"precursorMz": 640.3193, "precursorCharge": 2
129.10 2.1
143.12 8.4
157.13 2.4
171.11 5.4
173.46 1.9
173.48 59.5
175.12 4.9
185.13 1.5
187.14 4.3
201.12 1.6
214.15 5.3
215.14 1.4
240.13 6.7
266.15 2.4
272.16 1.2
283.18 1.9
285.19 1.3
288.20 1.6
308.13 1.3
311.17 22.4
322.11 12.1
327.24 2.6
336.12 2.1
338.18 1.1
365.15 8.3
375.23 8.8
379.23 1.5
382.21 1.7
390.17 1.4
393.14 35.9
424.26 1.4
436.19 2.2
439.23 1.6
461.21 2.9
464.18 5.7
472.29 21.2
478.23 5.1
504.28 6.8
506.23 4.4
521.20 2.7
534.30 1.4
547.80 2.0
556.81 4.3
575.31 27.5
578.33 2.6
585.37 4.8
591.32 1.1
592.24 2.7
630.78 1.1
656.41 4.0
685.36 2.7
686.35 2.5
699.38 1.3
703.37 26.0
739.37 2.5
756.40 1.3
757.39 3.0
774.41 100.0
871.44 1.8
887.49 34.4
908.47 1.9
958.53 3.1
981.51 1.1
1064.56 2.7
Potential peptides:
#1 GLC(+47.98)AIAQAESLR 0.90
Modified residues: trioxidation on C3 | Mass error: +0.2 ppm | Matched intensity: 62% | Backbone bonds with an ion: 10 of 11 | Precursor neutral mass: 1278.624 Da | Residues the ladder does not order: G1-L2
Fragment matches: a2 at 143.12 | internal AI-CO at 157.13 | b2 at 171.11 | y1 at 175.12 | internal AI at 185.13 | internal SL at 201.12 | y2 at 288.20 | b3 at 322.11 | internal LC(+47.98)A at 336.12 | a4 at 365.15 | y3 at 375.23 | b4 at 393.14 | a5 at 478.23 | y4 at 504.28 | b5 at 506.23 | y5 at 575.31 | y6-H2O at 685.36 | y6-NH3 at 686.35 | y6 at 703.37 | y7-H2O at 756.40 | y7-NH3 at 757.39 | y7 at 774.41 | y8 at 887.49 | y9 at 958.53

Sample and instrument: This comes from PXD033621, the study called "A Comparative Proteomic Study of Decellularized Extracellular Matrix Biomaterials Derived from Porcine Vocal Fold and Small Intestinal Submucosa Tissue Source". This one is from Sus scrofa. Conditions of this sample: material: small intestinal submucosa; treatment: decellularized (commercial). Peptides were produced with trypsin as the protease. Instrument for these spectra: Orbitrap Fusion.